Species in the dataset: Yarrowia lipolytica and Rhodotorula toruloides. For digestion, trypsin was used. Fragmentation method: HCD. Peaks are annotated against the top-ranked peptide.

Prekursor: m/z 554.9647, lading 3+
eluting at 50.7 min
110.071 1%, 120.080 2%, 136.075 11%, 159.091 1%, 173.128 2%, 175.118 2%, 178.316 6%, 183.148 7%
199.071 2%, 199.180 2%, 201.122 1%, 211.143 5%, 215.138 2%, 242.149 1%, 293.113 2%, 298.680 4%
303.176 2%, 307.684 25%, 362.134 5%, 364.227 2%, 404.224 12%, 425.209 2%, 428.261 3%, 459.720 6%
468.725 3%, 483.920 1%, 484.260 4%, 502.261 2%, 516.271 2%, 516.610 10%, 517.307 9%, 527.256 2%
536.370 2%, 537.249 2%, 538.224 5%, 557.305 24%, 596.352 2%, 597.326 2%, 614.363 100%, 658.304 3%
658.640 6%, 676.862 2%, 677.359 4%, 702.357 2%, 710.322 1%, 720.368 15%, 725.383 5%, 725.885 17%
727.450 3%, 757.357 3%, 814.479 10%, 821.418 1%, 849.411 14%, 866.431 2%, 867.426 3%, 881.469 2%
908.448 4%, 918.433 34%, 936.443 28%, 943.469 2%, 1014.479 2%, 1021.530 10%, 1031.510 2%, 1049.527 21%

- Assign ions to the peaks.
  175.118 (y1 +R), 303.176 (y3 +AG), 404.224 (y4 +T), 517.307 (y5 +L), 614.363 (y6 +P), 307.684 (y6++), 727.450 (y7 +L), 364.227 (y7++), 814.479 (y8 +S), 428.261 (b4), 557.305 (b5 +E), 720.368 (b6 +Y), 849.411 (b7 +E), 425.209 (b7++), 936.443 (b8 +S), 468.725 (b8++), 1049.527 (b9 +L), 596.352 (y6-H2O), 298.680 (y6-H2O++), 702.357 (b6-H2O), 918.433 (b8-H2O), 459.720 (b8-H2O++), 1031.510 (b9-H2O), 821.418 (a7), 908.448 (a8), 1021.530 (a9), 173.128 (TV-CO internal), 183.148 (LP-CO internal), 201.122 (TV internal), 211.143 (LP internal), 215.138 (LT internal), 293.113 (EY internal), 136.075 (Y immonium)

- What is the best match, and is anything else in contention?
  RATVEYESLPLTAGR
Est. probability: 0.99
Next best: none close

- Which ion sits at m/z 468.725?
  m/z 468.725 is assigned as b8++, that is, the first 8 residues (RATVEYES), charge 2+.

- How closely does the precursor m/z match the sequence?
  The calculated m/z equals 554.9652; accordingly, the error equals -0.8 ppm.

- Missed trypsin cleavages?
  1 missed: after R1.

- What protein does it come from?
  BY PROTMAP: gi|472586270|gb|EMS23798.1| integral membrane protein [Rhodosporidium toruloides NP11] gi|647397644|emb|CDR40853.1| RHTO0S05e07954g1_1 [Rhodosporidium toruloides] (FGENESH: predicted gene_12.188, A0A0K3CN97, Rhodotorula toruloides), residues 502 to 516; it is shared, with other genes numbering 2.